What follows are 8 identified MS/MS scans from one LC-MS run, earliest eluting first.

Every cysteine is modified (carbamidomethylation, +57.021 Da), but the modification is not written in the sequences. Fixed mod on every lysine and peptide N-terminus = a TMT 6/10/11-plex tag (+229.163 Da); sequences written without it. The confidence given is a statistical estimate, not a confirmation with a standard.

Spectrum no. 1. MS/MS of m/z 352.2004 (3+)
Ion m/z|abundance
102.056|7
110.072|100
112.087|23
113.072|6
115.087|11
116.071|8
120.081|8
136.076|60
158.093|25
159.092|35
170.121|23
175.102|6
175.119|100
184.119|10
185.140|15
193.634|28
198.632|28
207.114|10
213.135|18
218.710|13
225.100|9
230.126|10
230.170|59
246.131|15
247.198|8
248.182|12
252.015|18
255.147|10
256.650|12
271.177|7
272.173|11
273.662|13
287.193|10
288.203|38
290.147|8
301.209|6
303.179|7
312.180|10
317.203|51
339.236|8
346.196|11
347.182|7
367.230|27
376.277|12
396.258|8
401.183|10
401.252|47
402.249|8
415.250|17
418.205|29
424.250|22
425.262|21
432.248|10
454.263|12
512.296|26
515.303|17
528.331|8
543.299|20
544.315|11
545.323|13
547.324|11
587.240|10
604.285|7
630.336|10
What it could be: {"SPESHLR": "fairly confident"}
Cleavages seen: 5 of 6 | Measured neutral mass: 1053.579 Da
Marked peaks:
110.07	imm. H
175.12	y1
230.17	tag ion
317.20	b1
288.20	y2
512.30	y4
158.09	y1-NH3
112.09	imm. R-NH3
425.26	y3
543.30	b3
213.14	y3++
515.30	a3
256.65	y4++
346.20	parent-H2O+++
630.34	b4
102.06	imm. E
271.18	y2-NH3

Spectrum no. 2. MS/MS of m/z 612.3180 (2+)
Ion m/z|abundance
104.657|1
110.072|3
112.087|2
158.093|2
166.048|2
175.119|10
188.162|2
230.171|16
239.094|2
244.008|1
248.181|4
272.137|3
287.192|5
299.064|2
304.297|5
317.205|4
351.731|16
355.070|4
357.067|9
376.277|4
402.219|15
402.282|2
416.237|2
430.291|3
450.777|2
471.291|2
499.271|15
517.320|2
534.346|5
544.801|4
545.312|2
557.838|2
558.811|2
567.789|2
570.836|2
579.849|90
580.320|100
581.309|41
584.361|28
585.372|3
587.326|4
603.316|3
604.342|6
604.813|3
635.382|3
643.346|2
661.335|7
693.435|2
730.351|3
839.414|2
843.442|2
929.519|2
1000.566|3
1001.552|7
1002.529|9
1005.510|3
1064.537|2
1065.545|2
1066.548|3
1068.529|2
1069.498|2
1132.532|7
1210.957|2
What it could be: {"SISSPSM[Oxidation]NR": "fairly confident"}
Cleavages seen: 5 of 8 | Measured neutral mass: 1222.621 Da
Marked peaks:
580.32	parent-CH4SO++
230.17	tag ion
175.12	y1
604.34	b4
317.21	b1
603.32	parent-H2O++
272.14	y2-NH3
730.35	y7-CH4SO
430.29	b2
158.09	y1-NH3
517.32	b3
112.09	imm. R-NH3

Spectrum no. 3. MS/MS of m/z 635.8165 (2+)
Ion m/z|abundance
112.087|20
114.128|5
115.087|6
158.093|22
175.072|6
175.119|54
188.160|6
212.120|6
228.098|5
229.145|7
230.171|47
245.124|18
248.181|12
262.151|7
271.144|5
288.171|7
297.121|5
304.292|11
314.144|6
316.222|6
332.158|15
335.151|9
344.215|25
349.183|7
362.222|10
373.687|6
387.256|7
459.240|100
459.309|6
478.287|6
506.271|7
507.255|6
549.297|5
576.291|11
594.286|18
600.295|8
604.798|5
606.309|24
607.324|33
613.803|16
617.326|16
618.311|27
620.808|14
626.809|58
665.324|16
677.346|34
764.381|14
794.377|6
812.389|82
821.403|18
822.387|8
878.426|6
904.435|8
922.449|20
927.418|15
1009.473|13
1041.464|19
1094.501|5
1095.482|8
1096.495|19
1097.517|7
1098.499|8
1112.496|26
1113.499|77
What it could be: {"NDFASGTSSR": "confident"}
Cleavages seen: 9 of 9 | Measured neutral mass: 1269.618 Da
Marked peaks:
459.24	b2
812.39	y8
626.81	parent-H2O++
175.12	y1
230.17	tag ion
677.35	b4
344.22	b1
606.31	b3
158.09	y1-NH3
112.09	imm. R-NH3
922.45	b7
821.40	b6
245.12	y2-NH3
594.29	y6
665.32	y7
927.42	y9
332.16	y3-NH3
764.38	b5
1009.47	b8
904.44	b7-H2O
349.18	y3
262.15	y2
316.22	a1
794.38	y8-H2O
507.26	y5
175.07	internal SS

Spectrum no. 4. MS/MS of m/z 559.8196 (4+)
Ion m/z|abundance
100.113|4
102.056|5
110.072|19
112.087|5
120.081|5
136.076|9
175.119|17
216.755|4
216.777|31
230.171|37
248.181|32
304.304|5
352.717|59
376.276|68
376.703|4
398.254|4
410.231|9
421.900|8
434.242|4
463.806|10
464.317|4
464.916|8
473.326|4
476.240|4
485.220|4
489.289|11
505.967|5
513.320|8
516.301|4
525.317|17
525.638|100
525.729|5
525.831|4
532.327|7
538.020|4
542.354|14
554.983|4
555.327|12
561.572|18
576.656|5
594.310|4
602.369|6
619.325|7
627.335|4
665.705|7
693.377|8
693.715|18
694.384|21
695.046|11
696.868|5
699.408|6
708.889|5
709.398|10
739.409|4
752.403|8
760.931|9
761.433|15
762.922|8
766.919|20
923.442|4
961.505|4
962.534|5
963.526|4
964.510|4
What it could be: {"KLGYEAPAEDGRDK": "fairly confident"}
Cleavages seen: 4 of 13 | Measured neutral mass: 2235.249 Da
Marked peaks:
376.28	y1
352.72	y4++
230.17	tag ion
766.92	b10++
525.32	b5++
555.33	parent-H2O++++
709.40	b9++
136.08	imm. Y
410.23	y5++
102.06	imm. E
112.09	imm. R-NH3
594.31	y9++

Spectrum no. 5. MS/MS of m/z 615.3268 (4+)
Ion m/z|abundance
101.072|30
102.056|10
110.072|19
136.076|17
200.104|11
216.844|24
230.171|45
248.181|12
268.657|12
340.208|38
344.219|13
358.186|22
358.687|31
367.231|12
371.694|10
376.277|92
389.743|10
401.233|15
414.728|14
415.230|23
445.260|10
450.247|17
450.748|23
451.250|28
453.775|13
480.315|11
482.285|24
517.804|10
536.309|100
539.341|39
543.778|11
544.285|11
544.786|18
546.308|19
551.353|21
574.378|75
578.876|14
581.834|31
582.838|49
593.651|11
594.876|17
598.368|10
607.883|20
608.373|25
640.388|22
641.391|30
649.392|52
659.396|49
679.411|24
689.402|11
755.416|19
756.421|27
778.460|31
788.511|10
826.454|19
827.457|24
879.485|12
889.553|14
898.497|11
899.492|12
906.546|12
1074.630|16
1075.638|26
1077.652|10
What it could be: {"HIAQVQGAQSSDQTEICK": "confident"}
Cleavages seen: 13 of 17 | Measured neutral mass: 2457.278 Da
Marked peaks:
536.31	y2
376.28	y1
649.39	y3
230.17	tag ion
340.21	b4++
581.83	b9++
101.07	imm. Q
679.41	b4
482.29	b7++
551.35	b3
110.07	imm. H
453.78	b6++
268.66	y2++
906.55	b6
367.23	b1
879.49	y5
480.32	b2
445.26	b6-NH3++
517.80	b8++
102.06	imm. E
389.74	b5++

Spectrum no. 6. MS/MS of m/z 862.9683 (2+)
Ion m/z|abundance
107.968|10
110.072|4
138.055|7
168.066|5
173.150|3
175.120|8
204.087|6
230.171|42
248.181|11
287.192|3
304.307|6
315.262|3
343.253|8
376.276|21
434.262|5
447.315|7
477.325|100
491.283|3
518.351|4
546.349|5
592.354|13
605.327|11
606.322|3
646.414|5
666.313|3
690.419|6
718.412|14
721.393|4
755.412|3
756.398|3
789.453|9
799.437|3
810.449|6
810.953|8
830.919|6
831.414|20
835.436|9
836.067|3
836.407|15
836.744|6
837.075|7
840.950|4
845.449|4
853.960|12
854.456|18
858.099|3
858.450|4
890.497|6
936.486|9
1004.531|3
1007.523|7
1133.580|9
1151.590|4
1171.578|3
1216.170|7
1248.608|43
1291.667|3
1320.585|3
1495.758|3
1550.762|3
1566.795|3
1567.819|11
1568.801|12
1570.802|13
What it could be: {"GFGNIATNEDTK": "confident"}
Cleavages seen: 11 of 11 | Measured neutral mass: 1723.922 Da
Marked peaks:
477.33	y2
1248.61	b10
230.17	tag ion
376.28	y1
854.46	parent-NH3++
718.41	b5
592.35	y3
853.96	parent-H2O++
605.33	b4
1133.58	b9
789.45	b6
936.49	y6
835.44	y5
1007.52	y7
690.42	a5
890.50	b7
434.26	b2
721.39	y4
491.28	b3
1004.53	b8
1291.67	y10
287.19	b1

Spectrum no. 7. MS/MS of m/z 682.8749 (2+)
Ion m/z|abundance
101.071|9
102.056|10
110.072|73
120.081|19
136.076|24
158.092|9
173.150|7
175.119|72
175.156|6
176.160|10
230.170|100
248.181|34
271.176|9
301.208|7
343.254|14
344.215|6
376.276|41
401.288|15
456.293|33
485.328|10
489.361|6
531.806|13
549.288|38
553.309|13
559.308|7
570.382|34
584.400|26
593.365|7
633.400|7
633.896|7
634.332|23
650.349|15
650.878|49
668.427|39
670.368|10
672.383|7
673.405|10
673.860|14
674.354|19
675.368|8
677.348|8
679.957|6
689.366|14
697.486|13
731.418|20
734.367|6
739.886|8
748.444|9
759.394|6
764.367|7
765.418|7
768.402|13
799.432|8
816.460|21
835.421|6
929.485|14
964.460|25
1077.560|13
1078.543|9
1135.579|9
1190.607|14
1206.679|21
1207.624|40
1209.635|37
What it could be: {"GFDQSAELLR": "confident"}
Cleavages seen: 6 of 9 | Measured neutral mass: 1363.735 Da
Marked peaks:
230.17	tag ion
175.12	y1
549.29	b3
964.46	b7
816.46	y7
120.08	imm. F
674.35	parent-NH3++
401.29	y3
102.06	imm. E
101.07	imm. Q
158.09	y1-NH3
271.18	y2-NH3
1078.54	y9
677.35	b4
799.43	y7-NH3
835.42	b6

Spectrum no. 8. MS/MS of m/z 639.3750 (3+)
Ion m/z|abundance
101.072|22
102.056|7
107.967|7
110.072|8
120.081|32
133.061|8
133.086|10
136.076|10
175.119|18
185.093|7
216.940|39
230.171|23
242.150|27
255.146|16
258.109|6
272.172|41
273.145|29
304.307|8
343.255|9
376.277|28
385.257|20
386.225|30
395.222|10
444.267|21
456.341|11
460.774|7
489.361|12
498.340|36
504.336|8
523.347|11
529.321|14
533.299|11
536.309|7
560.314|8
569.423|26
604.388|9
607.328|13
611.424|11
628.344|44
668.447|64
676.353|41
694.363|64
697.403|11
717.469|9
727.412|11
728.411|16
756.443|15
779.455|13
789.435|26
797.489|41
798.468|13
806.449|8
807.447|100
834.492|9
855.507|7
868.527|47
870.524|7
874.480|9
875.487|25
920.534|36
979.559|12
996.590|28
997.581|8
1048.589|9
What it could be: {"DVYSILQAEGILLPR": "confident"}
Cleavages seen: 13 of 14 | Measured neutral mass: 1915.103 Da
Marked peaks:
807.45	b5
668.45	y6
694.36	b4
868.53	y8
272.17	y2
676.35	b4-H2O
797.49	y7
920.53	b6
498.34	y4
996.59	y9
242.15	internal LQ
789.44	b5-H2O
230.17	tag ion
101.07	imm. Q
444.27	b2
385.26	y3
175.12	y1
255.15	y2-NH3
728.41	y13-NH3++
607.33	b3
779.46	a5
979.56	y9-NH3
611.42	y5
136.08	imm. Y
1048.59	b7
102.06	imm. E
258.11	internal AEG

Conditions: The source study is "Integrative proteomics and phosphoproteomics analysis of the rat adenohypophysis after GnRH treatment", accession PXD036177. The sample originates from Rattus norvegicus. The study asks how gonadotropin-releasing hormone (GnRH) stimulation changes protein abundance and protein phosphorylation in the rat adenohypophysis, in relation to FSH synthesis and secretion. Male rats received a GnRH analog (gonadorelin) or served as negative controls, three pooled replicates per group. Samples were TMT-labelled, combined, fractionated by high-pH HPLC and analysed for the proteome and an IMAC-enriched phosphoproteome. Sample conditions: material: adenohypophysis; multiplexed conditions: negative control and GnRH (gonadorelin) treated. The enzyme used for digestion was trypsin. These are HCD spectra acquired on Q Exactive HF.